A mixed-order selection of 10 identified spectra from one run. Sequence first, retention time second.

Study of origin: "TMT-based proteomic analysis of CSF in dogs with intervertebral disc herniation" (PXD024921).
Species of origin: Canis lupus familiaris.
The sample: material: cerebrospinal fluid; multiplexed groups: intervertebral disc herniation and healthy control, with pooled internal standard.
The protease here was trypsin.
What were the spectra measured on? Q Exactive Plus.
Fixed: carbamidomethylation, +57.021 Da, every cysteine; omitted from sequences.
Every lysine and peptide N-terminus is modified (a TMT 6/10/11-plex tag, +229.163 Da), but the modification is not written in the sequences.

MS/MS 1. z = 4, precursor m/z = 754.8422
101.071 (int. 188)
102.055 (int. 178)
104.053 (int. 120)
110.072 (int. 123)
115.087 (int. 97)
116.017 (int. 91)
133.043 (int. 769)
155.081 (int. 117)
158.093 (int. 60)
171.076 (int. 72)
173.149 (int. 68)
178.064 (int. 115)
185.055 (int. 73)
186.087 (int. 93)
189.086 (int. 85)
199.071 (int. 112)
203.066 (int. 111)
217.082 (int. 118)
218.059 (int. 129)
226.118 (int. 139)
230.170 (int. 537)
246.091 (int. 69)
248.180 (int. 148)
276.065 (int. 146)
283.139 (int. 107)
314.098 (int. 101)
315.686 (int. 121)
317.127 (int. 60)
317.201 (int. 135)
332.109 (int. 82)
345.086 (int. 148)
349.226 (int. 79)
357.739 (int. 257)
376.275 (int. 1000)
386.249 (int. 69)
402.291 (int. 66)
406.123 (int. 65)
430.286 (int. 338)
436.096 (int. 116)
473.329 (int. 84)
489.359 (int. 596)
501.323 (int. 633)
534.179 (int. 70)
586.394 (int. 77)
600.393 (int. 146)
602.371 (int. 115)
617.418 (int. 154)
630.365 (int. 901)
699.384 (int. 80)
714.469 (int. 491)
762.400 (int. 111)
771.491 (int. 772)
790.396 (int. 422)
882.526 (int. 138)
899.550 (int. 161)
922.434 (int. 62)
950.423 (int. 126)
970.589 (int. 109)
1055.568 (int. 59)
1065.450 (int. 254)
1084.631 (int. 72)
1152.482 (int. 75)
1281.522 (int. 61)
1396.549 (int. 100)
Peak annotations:
- 376.275: y1 +K
- 489.359: y2 +L
- 617.418: y3 +Q
- 714.469: y4 +P
- 357.739: y4²⁺
- 771.491: y5 +G
- 386.249: y5²⁺
- 899.550: y6 +Q
- 970.589: y7 +A
- 1084.631: y8 +N
- 317.201: b1 +S
- 430.286: b2 +L
- 501.323: b3 +A
- 630.365: b4 +E
- 790.396: b5 +C
- 950.423: b6 +C
- 1065.450: b7 +D
- 1152.482: b8 +S
- 1281.522: b9 +E
- 1396.549: b10 +D
- 600.393: y3-NH3
- 349.226: y4-NH3²⁺
- 882.526: y6-NH3
- 402.291: a2
- 473.329: a3
- 602.371: a4
- 762.400: a5
- 922.434: a6
- 155.081: int(GP)
- 158.093: int(NA-CO)
- 171.076: int(ST-H2O)
- 185.055: int(DS-H2O)
- 186.087: int(NA)
- 189.086: int(ST)
- 199.071: int(SE-H2O)
- 203.066: int(DS)
- 217.082: int(SE)
- 218.059: int(GC)
- 226.118: int(PQ)
- 246.091: int(MN)
- 276.065: int(CD)
- 283.139: int(QGP)
- 314.098: int(DSE-H2O)
- 317.127: int(MNA)
- 332.109: int(DSE)
- 406.123: int(CMN)
- 436.096: int(CCD)
- 101.071: imm. Q
- 102.055: imm. E
- 104.053: imm. M
- 133.043: imm. C(cam)
- 230.170: intact tag
Proposed peptide: SLAECCDSEDSTGCMNAQGPQLK
Conf.: confident
Lower-ranked matches: -
Elution time: 69.4 minutes

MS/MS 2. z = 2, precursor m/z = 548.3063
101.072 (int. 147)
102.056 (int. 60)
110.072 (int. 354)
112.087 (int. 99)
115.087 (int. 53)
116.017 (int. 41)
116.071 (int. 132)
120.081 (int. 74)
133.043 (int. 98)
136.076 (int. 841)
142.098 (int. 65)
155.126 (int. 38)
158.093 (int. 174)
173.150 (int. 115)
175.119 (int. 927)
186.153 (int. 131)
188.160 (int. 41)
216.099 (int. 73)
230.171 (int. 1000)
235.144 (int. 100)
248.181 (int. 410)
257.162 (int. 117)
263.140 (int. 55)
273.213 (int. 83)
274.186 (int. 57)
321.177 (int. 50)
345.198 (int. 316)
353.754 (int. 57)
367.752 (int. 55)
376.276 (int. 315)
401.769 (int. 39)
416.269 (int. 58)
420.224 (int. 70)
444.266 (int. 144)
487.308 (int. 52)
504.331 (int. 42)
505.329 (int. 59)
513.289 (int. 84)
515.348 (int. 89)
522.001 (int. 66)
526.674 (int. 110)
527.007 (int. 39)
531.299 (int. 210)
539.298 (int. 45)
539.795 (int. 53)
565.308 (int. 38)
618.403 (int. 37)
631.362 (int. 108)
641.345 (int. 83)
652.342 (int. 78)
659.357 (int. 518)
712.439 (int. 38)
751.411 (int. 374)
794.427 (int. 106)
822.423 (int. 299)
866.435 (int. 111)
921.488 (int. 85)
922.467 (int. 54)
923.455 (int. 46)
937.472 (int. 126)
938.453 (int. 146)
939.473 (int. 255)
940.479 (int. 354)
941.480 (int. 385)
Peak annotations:
- 175.119: y1 +R
- 274.186: y2 +V
- 565.308: y4 +QY
- 652.342: y5 +S
- 751.411: y6 +V
- 345.198: b1 +D
- 444.266: b2 +V
- 531.299: b3 +S
- 659.357: b4 +Q
- 822.423: b5 +Y
- 921.488: b6 +V
- 158.093: y1-NH3
- 257.162: y2-NH3
- 420.224: y3-NH3
- 513.289: b3-H2O
- 641.345: b4-H2O
- 416.269: a2
- 631.362: a4
- 794.427: a5
- 539.298: precursor-H2O²⁺
- 539.795: precursor-NH3²⁺
- 216.099: int(SQ)
- 235.144: int(YV-CO)
- 263.140: int(YV)
- 101.072: imm. Q
- 112.087: imm. R-NH3
- 136.076: imm. Y
- 230.171: intact tag
Proposed peptide: DVSQYVR
Conf.: fairly confident
Lower-ranked matches: -
Elution time: 58.5 minutes

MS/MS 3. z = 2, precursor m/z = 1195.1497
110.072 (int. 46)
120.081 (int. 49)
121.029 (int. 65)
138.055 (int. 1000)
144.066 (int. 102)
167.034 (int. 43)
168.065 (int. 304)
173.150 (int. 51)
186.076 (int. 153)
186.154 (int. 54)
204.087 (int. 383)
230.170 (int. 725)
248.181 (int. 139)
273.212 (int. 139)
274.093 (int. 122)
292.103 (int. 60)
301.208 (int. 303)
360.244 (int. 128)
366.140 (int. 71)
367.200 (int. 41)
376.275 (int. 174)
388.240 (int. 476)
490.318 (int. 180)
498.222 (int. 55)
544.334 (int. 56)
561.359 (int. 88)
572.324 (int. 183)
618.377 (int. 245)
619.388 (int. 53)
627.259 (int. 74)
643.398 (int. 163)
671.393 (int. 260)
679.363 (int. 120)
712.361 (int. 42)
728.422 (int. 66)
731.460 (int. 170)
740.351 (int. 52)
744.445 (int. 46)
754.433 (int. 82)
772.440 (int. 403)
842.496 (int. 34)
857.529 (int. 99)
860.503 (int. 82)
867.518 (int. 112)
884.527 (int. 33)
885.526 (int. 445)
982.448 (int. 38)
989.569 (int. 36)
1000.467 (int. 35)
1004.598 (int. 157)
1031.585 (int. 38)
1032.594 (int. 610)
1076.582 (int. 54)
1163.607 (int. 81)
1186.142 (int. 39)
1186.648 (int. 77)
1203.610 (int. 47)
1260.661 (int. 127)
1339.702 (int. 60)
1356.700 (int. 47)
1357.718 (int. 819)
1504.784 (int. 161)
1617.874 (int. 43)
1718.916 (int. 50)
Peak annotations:
- 376.275: y1 +K
- 490.318: y2 +N
- 561.359: y3 +A
- 618.377: y4 +G
- 731.460: y5 +L
- 860.503: y6 +E
- 1076.582: y8 +SE
- 1163.607: y9 +S
- 1260.661: y10 +P
- 1357.718: y11 +P
- 679.363: y11²⁺
- 1504.784: y12 +F
- 1617.874: y13 +L
- 1718.916: y14 +T
- 301.208: b1 +A
- 388.240: b2 +S
- 572.324: b4 +PS
- 671.393: b5 +V
- 772.440: b6 +T
- 885.526: b7 +L
- 1032.594: b8 +F
- 544.334: y3-NH3
- 842.496: y6-H2O
- 1339.702: y11-H2O
- 754.433: b6-H2O
- 867.518: b7-H2O
- 273.212: a1
- 360.244: a2
- 643.398: a5
- 744.445: a6
- 857.529: a7
- 1004.598: a8
- 1186.142: precursor-H2O²⁺
- 1186.648: precursor-NH3²⁺
- 498.222: int(PPSSE)
- 627.259: int(PPSSEE)
- 120.081: imm. F
- 230.170: intact tag
Proposed peptide: ASPSVTLFPPSSEELGANK
Conf.: confident
Lower-ranked matches: -
Elution time: 82.8 minutes

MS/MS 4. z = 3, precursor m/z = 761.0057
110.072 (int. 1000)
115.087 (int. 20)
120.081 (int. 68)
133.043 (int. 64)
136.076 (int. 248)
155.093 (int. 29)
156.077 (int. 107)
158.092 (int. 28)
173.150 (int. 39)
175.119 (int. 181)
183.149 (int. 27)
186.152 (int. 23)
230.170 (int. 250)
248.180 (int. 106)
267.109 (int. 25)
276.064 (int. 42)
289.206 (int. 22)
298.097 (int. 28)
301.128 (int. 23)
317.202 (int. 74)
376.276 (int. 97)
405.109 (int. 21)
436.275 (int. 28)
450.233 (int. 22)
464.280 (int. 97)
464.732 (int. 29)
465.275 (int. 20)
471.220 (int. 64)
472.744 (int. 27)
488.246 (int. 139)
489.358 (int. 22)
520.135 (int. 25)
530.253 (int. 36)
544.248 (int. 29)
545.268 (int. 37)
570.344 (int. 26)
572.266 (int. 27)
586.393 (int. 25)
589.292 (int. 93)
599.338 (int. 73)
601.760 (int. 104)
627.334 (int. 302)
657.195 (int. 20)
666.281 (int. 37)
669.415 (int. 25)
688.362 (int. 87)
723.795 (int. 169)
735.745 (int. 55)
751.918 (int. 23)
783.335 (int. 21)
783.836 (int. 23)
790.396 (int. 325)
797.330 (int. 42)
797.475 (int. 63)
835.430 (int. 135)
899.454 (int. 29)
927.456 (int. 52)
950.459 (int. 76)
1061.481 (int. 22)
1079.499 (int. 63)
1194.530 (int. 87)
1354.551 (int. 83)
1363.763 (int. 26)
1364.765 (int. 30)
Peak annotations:
- 175.119: y1 +R
- 488.246: y4 +PSE
- 589.292: y5 +T
- 688.362: y6 +V
- 835.430: y7 +F
- 950.459: y8 +D
- 1079.499: y9 +E
- 1194.530: y10 +D
- 1354.551: y11 +C
- 317.202: b1 +S
- 627.334: b3 +FY
- 790.396: b4 +Y
- 927.456: b5 +H
- 544.248: b6²⁺ +C
- 601.760: b7²⁺ +D
- 666.281: b8²⁺ +E
- 723.795: b9²⁺ +D
- 797.330: b10²⁺ +F
- 158.092: y1-NH3
- 471.220: y4-NH3
- 572.266: y5-NH3
- 1061.481: y9-H2O
- 289.206: a1
- 436.275: a2
- 599.338: a3
- 276.064: int(CD)
- 298.097: int(HC)
- 301.128: int(YH)
- 405.109: int(CDE)
- 520.135: int(CDED)
- 110.072: imm. H
- 120.081: imm. F
- 133.043: imm. C(cam)
- 136.076: imm. Y
- 230.170: intact tag
Proposed peptide: SFYYHCDEDFVTPSER
Conf.: confident
Lower-ranked matches: -
Elution time: 70.2 minutes

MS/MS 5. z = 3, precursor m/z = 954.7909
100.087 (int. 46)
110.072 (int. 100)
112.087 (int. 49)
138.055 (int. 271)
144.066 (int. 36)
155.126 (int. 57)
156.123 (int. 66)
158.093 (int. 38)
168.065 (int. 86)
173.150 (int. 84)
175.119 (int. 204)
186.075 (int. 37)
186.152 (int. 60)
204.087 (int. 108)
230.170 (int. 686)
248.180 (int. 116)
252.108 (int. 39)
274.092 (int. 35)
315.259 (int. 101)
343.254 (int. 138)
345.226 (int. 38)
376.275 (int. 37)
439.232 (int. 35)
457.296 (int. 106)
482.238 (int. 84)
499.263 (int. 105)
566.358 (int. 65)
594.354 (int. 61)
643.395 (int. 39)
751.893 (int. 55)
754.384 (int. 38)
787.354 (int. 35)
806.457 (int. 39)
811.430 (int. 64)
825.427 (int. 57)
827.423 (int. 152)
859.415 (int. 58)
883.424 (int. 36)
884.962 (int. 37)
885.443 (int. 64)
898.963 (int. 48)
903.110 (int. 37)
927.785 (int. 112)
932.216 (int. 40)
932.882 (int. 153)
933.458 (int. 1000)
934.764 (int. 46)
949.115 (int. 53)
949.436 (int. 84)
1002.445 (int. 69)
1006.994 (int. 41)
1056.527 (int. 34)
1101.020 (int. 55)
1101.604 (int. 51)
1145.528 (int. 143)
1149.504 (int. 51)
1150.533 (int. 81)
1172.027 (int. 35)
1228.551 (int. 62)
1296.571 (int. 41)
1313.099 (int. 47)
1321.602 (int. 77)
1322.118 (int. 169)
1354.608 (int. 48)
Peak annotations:
- 175.119: y1 +R
- 859.415: y13²⁺
- 343.254: b1 +I
- 457.296: b2 +N
- 594.354: b3 +H
- 754.384: b4 +C
- 883.424: b5 +E
- 1145.528: b7 +FD
- 751.893: b8²⁺ +K
- 825.427: b9²⁺ +F
- 898.963: b10²⁺ +F
- 158.093: y1-NH3
- 499.263: y5-CH4SO
- 787.354: y8-CH4SO
- 1002.445: y10-CH4SO
- 1149.504: y11-CH4SO
- 1296.571: y12-CH4SO
- 827.423: y13-CH4SO²⁺
- 315.259: a1
- 566.358: a3
- 933.458: precursor-CH4SO³⁺
- 949.115: precursor-NH3³⁺
- 110.072: imm. H
- 112.087: imm. R-NH3
- 230.170: intact tag
Proposed peptide: INHCEFDKFFSQGCAPGSM[+15.9949]R
Conf.: fairly confident
Lower-ranked matches: INHCEFDKFFSQGCAP[+15.9949]GSMR, doubtful
Elution time: 73.3 minutes

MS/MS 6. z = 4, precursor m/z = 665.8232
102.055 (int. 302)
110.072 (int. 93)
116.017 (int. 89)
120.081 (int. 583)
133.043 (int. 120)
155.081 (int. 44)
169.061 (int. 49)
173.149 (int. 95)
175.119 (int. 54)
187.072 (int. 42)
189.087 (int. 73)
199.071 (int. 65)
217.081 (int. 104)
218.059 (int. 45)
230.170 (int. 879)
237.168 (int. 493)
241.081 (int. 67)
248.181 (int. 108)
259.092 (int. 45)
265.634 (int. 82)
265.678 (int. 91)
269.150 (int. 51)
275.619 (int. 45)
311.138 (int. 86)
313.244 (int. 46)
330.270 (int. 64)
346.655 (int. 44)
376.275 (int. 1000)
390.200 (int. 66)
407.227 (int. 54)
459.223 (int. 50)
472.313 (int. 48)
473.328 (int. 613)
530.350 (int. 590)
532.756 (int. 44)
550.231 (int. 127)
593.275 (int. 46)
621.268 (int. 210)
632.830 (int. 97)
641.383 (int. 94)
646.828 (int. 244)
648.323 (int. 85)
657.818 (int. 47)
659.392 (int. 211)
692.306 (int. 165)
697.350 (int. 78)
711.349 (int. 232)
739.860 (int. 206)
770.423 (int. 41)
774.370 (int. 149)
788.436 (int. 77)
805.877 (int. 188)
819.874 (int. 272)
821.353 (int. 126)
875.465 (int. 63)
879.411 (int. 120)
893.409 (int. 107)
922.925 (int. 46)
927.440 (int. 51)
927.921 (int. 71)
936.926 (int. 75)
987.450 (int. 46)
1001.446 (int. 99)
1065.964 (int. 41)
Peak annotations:
- 376.275: y1 +K
- 473.328: y2 +P
- 237.168: y2²⁺
- 530.350: y3 +G
- 265.678: y3²⁺
- 659.392: y4 +E
- 788.436: y5 +E
- 875.465: y6 +S
- 390.200: b1 +C
- 550.231: b2 +C
- 621.268: b3 +A
- 692.306: b4 +A
- 821.353: b5 +E
- 646.828: b7²⁺ +NK
- 711.349: b8²⁺ +E
- 739.860: b9²⁺ +G
- 819.874: b10²⁺ +C
- 893.409: b11²⁺ +F
- 936.926: b12²⁺ +S
- 1001.446: b13²⁺ +E
- 1065.964: b14²⁺ +E
- 641.383: y4-H2O
- 770.423: y5-H2O
- 927.921: b12-H2O²⁺
- 593.275: a3
- 155.081: int(GP)
- 169.061: int(EG-H2O)
- 187.072: int(EG)
- 189.087: int(SE-CO)
- 199.071: int(SE-H2O)
- 217.081: int(SE)
- 218.059: int(GC)
- 241.081: int(EE-H2O)
- 259.092: int(EE)
- 102.055: imm. E
- 120.081: imm. F
- 133.043: imm. C(cam)
- 230.170: intact tag
Proposed peptide: CCAAENKEGCFSEEGPK
Conf.: confident
Lower-ranked matches: -
Elution time: 56.9 minutes

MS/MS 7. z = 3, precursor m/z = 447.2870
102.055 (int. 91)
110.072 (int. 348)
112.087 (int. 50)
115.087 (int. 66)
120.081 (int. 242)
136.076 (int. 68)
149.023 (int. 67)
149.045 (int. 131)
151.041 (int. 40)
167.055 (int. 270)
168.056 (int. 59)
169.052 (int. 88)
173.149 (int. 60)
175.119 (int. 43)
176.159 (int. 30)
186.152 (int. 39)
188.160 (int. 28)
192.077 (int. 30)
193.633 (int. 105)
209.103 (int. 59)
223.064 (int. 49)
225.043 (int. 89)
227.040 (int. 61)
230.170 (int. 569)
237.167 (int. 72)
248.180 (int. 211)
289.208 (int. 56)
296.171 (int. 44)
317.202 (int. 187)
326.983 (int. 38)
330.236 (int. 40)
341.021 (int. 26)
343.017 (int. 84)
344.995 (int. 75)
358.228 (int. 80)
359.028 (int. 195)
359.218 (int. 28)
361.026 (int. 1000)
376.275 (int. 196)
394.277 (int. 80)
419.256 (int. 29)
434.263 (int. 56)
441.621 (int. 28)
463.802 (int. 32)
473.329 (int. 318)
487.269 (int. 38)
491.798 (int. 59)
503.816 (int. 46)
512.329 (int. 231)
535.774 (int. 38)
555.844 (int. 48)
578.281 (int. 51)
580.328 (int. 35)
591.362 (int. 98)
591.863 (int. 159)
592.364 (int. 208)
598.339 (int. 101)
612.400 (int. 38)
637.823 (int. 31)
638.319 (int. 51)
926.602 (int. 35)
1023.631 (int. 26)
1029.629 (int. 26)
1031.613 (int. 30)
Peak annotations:
- 376.275: y1 +K
- 473.329: y2 +P
- 237.167: y2²⁺
- 926.602: y6
- 463.802: y6²⁺
- 512.329: y7²⁺ +P
- 317.202: b1 +S
- 598.339: b4 +PPS
- 434.263: b6²⁺ +LR
- 612.400: y3-NH3
- 503.816: y7-NH3²⁺
- 580.328: b4-H2O
- 289.208: a1
- 112.087: imm. R-NH3
- 230.170: intact tag
Proposed peptide: SPPSLRPK
Conf.: confident
Lower-ranked matches: -
Elution time: 49.6 minutes

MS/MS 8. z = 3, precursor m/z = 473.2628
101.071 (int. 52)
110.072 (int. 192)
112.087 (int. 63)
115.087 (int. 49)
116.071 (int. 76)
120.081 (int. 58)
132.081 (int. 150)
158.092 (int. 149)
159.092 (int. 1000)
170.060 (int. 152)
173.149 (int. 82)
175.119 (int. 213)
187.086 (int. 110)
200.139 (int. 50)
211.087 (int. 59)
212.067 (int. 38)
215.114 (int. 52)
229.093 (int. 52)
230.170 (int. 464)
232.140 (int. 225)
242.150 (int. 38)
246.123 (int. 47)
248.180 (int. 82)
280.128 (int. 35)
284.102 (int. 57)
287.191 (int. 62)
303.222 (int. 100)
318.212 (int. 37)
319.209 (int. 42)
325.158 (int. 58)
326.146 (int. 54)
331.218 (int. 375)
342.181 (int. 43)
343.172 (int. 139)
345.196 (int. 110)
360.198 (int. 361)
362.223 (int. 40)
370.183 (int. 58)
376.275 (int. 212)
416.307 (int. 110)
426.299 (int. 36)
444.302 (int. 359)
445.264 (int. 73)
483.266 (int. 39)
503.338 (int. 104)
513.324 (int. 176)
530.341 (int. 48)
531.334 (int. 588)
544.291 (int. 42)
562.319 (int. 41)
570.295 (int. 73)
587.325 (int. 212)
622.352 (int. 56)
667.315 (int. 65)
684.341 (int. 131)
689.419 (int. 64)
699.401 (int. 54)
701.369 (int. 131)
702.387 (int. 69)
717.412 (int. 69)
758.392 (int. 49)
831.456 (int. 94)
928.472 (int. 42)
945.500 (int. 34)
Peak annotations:
- 175.119: y1 +R
- 232.140: y2 +G
- 360.198: y3 +Q
- 587.325: y5 +NL
- 701.369: y6 +N
- 544.291: y9²⁺ +ISW
- 331.218: b1 +T
- 444.302: b2 +I
- 531.334: b3 +S
- 717.412: b4 +W
- 831.456: b5 +N
- 945.500: b6 +N
- 158.092: y1-NH3
- 215.114: y2-NH3
- 343.172: y3-NH3
- 570.295: y5-NH3
- 684.341: y6-NH3
- 513.324: b3-H2O
- 699.401: b4-H2O
- 928.472: b6-NH3
- 303.222: a1
- 416.307: a2
- 503.338: a3
- 689.419: a4
- 229.093: int(NN)
- 242.150: int(LQ)
- 101.071: imm. Q
- 112.087: imm. R-NH3
- 159.092: imm. W
- 230.170: intact tag
Proposed peptide: TISWNNLQGR
Conf.: confident
Lower-ranked matches: -
Elution time: 71.6 minutes

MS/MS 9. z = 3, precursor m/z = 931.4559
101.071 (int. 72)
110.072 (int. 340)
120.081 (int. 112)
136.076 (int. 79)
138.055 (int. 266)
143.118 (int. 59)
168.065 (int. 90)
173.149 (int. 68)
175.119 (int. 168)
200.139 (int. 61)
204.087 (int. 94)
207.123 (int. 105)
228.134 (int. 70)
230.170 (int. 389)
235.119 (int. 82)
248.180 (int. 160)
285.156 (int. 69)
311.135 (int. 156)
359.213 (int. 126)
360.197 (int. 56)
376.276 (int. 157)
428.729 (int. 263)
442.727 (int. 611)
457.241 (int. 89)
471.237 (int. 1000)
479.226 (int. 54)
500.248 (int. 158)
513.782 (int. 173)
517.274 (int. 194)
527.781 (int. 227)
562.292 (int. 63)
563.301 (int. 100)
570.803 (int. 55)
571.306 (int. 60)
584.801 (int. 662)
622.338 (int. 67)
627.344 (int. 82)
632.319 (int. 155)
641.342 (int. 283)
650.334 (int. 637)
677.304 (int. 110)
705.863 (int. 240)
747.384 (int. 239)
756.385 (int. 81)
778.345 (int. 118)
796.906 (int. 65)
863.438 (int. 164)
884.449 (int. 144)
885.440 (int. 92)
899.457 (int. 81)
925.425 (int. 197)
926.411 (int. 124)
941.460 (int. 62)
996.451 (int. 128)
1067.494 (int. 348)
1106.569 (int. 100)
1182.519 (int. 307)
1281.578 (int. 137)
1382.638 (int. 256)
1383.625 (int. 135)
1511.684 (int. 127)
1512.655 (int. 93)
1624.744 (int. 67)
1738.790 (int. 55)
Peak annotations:
- 175.119: y1 +R
- 517.274: y5
- 677.304: y6 +C
- 778.345: y7 +T
- 925.425: y8 +F
- 996.451: y9 +A
- 1067.494: y10 +A
- 1182.519: y11 +D
- 1281.578: y12 +V
- 1382.638: y13 +T
- 1511.684: y14 +E
- 1624.744: y15 +L
- 1738.790: y16 +N
- 359.213: b1 +E
- 563.301: b3 +FG
- 650.334: b4 +S
- 747.384: b5 +P
- 884.449: b6 +H
- 442.727: b6²⁺
- 941.460: b7 +G
- 471.237: b7²⁺
- 527.781: b8²⁺ +I
- 584.801: b9²⁺ +N
- 641.342: b10²⁺ +L
- 705.863: b11²⁺ +E
- 756.385: b12²⁺ +T
- 863.438: b14²⁺ +VD
- 500.248: y5-NH3
- 632.319: b4-H2O
- 796.906: b13-H2O²⁺
- 622.338: a4
- 200.139: int(IN-CO)
- 207.123: int(PH-CO)
- 228.134: int(IN)
- 235.119: int(PH)
- 285.156: int(GIN)
- 110.072: imm. H
- 120.081: imm. F
- 230.170: intact tag
Proposed peptide: EFGSPHGINLETVDAAFTCPGTSR
Conf.: confident
Lower-ranked matches: -
Elution time: 85.4 minutes

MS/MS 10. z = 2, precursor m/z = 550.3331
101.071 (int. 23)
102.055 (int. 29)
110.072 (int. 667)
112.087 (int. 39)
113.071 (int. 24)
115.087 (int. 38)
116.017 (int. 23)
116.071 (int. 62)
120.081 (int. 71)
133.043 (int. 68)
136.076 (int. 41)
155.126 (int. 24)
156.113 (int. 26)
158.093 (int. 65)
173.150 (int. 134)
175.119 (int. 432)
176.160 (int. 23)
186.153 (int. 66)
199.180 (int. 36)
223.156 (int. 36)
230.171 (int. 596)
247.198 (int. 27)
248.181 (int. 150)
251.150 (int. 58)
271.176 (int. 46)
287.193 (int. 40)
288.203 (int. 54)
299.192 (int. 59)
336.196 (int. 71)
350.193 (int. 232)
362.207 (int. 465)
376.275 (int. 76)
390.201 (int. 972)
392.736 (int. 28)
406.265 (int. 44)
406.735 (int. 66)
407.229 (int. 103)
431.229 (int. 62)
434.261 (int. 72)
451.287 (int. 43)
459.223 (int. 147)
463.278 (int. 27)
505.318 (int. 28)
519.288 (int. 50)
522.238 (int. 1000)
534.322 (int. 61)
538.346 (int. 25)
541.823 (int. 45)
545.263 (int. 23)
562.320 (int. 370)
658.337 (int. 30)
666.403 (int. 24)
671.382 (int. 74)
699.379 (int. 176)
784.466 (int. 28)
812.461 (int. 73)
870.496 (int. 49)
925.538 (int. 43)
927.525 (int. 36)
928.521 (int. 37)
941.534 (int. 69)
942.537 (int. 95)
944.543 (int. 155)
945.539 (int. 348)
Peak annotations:
- 175.119: y1 +R
- 288.203: y2 +L
- 538.346: y4 +HL
- 666.403: y5 +Q
- 287.193: b1 +G
- 434.261: b2 +F
- 562.320: b3 +Q
- 699.379: b4 +H
- 350.193: b4²⁺
- 812.461: b5 +L
- 406.735: b5²⁺
- 925.538: b6 +L
- 463.278: b6²⁺
- 158.093: y1-NH3
- 271.176: y2-NH3
- 406.265: a2
- 534.322: a3
- 671.382: a4
- 784.466: a5
- 541.823: precursor-NH3²⁺
- 101.071: imm. Q
- 110.072: imm. H
- 112.087: imm. R-NH3
- 120.081: imm. F
- 230.171: intact tag
Proposed peptide: GFQHLLR
Conf.: confident
Lower-ranked matches: -
Elution time: 58.2 minutes